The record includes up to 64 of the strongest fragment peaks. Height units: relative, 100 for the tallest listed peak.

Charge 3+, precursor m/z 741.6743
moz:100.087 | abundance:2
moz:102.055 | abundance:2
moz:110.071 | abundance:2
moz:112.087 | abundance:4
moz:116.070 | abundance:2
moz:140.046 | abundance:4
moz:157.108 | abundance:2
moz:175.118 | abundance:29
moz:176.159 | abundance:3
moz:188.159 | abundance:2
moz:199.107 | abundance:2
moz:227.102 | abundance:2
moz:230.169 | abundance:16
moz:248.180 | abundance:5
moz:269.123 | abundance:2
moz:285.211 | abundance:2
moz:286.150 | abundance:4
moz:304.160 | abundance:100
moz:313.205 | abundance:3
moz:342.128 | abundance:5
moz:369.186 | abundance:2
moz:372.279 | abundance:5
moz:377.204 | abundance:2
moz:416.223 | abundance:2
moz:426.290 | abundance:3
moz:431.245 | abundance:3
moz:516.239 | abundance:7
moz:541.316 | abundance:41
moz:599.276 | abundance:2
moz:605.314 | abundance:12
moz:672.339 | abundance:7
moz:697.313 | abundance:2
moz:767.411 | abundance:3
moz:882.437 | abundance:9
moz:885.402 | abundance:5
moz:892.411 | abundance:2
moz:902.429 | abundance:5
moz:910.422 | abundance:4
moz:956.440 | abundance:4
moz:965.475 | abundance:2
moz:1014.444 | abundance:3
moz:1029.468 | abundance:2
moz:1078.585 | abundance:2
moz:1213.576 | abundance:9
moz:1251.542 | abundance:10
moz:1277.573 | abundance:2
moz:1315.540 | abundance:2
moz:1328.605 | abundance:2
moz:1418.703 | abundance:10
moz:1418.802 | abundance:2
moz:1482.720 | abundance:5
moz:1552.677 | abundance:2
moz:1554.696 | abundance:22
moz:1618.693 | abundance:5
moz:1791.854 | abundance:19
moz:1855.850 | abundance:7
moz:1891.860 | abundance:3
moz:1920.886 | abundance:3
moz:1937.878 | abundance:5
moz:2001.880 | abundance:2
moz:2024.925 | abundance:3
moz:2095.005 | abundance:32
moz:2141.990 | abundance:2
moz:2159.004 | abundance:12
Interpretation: (+229.16)-M(+15.99)LDPEDM(+15.99)VETERPDER
Match confidence: 0.99
Mods: a TMT 6/10/11-plex tag on the N-terminus, oxidation on M1 and oxidation on M7
Monoisotopic mass: 2222.0034 Da
Explained intensity: 64%
Bond coverage: 8 of 15
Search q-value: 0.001
Protein match: Alpha actinin (NEMVEDRAFT_v1g206855, A7S4X0)
Measured neutral mass: 2222.001 Da
Order not shown by the fragments: L2-D3, P4-D6, M7-E9, T10-E11, P13-D14
Peak annotations: 175.118 y1, 304.160 y2, 516.239 y4, 672.339 y5, 902.429 y7, 1277.573 y10, 1618.693 y13, 377.204 b1, 605.314 b3, 157.108 y1-H2O, 286.150 y2-H2O, 885.402 y7-NH3, 1014.444 y8-NH3, 1213.576 y10-CH4SO, 1328.605 y11-CH4SO, 1554.696 y13-CH4SO, 426.290 b2-CH4SO, 541.316 b3-CH4SO, 767.411 b5-CH4SO, 882.437 b6-CH4SO, 1029.468 b7-CH4SO, 1855.850 b14-CH4SO, 342.128 int. DPE, 369.186 int. RPD, 102.055 E immonium, 112.087 R-NH3 immonium, 230.169 tag ion

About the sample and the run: Organism of origin: Nematostella vectensis. Conditions of this sample: material: decellularized mesoglea (extracellular matrix). The peptides result from digestion with trypsin. MS instrument: Q Exactive.